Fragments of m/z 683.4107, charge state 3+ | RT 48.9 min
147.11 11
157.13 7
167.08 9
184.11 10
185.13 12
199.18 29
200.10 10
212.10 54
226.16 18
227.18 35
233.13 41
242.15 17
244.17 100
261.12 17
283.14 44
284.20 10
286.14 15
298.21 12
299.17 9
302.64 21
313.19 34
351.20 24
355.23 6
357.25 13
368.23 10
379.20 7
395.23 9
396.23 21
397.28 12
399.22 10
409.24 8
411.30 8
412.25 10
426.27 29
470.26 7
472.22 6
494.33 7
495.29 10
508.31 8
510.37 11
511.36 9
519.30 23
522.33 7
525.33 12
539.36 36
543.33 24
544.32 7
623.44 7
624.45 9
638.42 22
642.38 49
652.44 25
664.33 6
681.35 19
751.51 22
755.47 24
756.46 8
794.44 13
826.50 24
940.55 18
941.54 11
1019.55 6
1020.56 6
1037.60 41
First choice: LLIQALVPYPNAIVGEIPK
Reliability: 0.99
Mods: none | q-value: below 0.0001
Explained peaks:
147.11 11 y1
157.13 7 AL-28 internal
167.08 9 unknown
184.11 10 PN-28 internal
185.13 12 AL internal
199.18 29 a2
200.10 10 QA internal
212.10 54 PN internal
226.16 18 y2-18
227.18 35 b2
233.13 41 PY-28 internal
242.15 17 IQ internal
244.17 100 y2
261.12 17 PY internal
283.14 44 PNA internal
284.20 10 ALV internal
286.14 15 VGE internal
298.21 12 unknown
299.17 9 NAI internal
302.64 21 unknown
313.19 34 IQA internal
351.20 24 unknown
355.23 6 LIQ internal
357.25 13 y3
368.23 10 unknown
379.20 7 unknown
395.23 9 unknown
396.23 21 PNAI internal
397.28 12 unknown
399.22 10 IVGE internal
409.24 8 unknown
411.30 8 unknown
412.25 10 QALV internal
426.27 29 LIQA internal
470.26 7 unknown
472.22 6 PYPN internal
494.33 7 unknown
495.29 10 unknown
508.31 8 unknown
510.37 11 unknown
511.36 9 a5
519.30 23 y10^2
522.33 7 b5-17
525.33 12 unknown
539.36 36 b5
543.33 24 unknown
544.32 7 unknown
623.44 7 unknown
624.45 9 unknown
638.42 22 unknown
642.38 49 y6
652.44 25 b6
664.33 6 unknown
681.35 19 unknown
751.51 22 b7
755.47 24 y7
756.46 8 unknown
794.44 13 unknown
826.50 24 y8
940.55 18 y9
941.54 11 unknown
1019.55 6 unknown
1020.56 6 y10-17
1037.60 41 y10

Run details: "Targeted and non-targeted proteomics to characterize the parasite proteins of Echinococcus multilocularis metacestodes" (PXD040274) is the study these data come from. The sample is from Echinococcus multilocularis. Vesicle tissue lysed in 8 M urea, reduced, alkylated, short SDS-PAGE, lane cut into five slices, in-gel trypsin digestion; nanoLC C18 40-min gradient on Q Exactive, data-dependent top-10 label-free acquisition. Sample conditions: material: metacestode vesicle tissue; method: nanoLC C18, Q Exactive, data-dependent label-free. Protein digestion was performed with trypsin. Dissociation method: HCD.